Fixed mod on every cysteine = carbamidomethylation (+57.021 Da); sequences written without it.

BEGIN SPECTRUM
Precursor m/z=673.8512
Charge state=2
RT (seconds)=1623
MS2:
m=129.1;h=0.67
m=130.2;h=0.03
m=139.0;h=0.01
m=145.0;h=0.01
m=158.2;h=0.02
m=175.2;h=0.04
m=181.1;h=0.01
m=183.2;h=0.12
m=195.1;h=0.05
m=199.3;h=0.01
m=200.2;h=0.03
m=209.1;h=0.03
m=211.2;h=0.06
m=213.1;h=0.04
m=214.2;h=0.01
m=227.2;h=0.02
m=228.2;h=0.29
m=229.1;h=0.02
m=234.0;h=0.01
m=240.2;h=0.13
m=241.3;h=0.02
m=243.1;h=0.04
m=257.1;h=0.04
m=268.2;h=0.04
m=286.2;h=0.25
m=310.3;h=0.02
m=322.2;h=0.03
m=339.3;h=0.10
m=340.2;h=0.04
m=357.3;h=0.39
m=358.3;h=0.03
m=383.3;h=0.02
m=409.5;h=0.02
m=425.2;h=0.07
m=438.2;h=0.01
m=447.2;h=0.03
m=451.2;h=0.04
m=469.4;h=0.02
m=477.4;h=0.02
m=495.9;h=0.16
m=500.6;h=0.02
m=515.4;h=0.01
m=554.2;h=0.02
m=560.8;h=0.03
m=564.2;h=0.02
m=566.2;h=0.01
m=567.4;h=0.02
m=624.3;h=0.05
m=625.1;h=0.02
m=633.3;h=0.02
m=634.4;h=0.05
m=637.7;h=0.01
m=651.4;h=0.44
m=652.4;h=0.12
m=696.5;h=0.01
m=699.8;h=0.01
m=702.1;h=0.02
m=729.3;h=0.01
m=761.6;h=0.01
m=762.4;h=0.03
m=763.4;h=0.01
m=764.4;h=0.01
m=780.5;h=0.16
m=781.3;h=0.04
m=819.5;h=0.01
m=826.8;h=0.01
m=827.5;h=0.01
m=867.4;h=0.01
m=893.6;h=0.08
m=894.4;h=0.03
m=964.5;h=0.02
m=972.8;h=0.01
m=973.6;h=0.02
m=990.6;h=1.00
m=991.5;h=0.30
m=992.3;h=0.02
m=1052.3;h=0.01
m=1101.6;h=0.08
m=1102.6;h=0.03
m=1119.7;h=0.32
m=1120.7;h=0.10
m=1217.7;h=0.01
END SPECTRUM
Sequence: VKEPIEPEYSR, 99%
Modifications: none
Molecular formula: C60H95N15O20
Calculated monoisotopic mass: 1345.6878 Da
Error: +0.0 ppm
Bonds covered: 9 of 10
Species: Mycolicibacterium smegmatis
Neutral mass: 1345.688 Da
Ions assigned: 990.6 [y8], 651.4 [y5], 357.3 [b3], 1119.7 [y9], 991.5 [y8+i], 228.2 [b2], 780.5 [y6], 495.9 [y8(2+)], 652.4 [y5+i], 339.3 [b3-H2O], 1120.7 [y9+i], 893.6 [y7], 1101.6 [y9-H2O], 425.2 [y3], 211.2 [b2-NH3], 634.4 [y5-NH3], 624.3 [y10(2+)], 175.2 [y1], 781.3 [y6+i], 200.2 [a2], 358.3 [b3+i], 762.4 [y6-H2O], 447.2 [y7(2+)], 894.4 [y7+i], 973.6 [y8-NH3], 554.2 [y4], 696.5 [b6]

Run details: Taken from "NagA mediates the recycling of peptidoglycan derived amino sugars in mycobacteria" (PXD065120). The sample derives from Mycolicibacterium smegmatis. Sample details: material: whole cells; medium: Middlebrook 7H9; time: mid-exponential phase (OD600 0.8); genotype: wild type. The protease used was trypsin. MS used: Orbitrap Fusion. Fragments were measured at unit resolution, so match them within 0.5 m/z.